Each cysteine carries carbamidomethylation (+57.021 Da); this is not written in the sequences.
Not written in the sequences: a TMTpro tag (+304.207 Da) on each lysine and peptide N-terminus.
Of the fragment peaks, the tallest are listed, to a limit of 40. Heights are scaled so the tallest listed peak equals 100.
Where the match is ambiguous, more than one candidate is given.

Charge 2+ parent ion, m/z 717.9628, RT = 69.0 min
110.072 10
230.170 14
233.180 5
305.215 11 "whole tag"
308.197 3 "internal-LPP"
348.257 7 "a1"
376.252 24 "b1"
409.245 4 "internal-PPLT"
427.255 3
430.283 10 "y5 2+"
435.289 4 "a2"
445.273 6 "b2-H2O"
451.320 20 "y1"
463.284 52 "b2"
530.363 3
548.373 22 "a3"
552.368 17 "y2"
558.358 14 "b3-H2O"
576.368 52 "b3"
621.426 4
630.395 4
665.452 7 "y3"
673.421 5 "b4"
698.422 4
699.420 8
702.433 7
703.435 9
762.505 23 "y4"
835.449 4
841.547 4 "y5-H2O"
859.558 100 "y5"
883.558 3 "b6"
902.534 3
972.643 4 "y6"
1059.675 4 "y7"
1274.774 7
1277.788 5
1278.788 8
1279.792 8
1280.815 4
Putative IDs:
* ASLPPLTK [99%]
Molecular formula: C54[13C]14H117N11[15N]4O17
Calculated mass: 1433.9103 Da
Mass error: +0.5 ppm
Explained intensity: 78%
Cleavages seen: 7 of 7
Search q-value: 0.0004
Organism: Homo sapiens
Precursor neutral mass: 1433.911 Da
Order taken from the database: none

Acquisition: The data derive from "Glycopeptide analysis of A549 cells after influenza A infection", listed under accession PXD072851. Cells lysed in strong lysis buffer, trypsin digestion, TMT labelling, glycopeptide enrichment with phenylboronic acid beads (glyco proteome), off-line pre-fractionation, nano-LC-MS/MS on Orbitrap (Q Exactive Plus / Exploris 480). The sample: organism: Homo sapiens; influenza A virus; strain: A549; material: cells; fraction: F14. Protease for the digest: trypsin. The fragmentation method was HCD.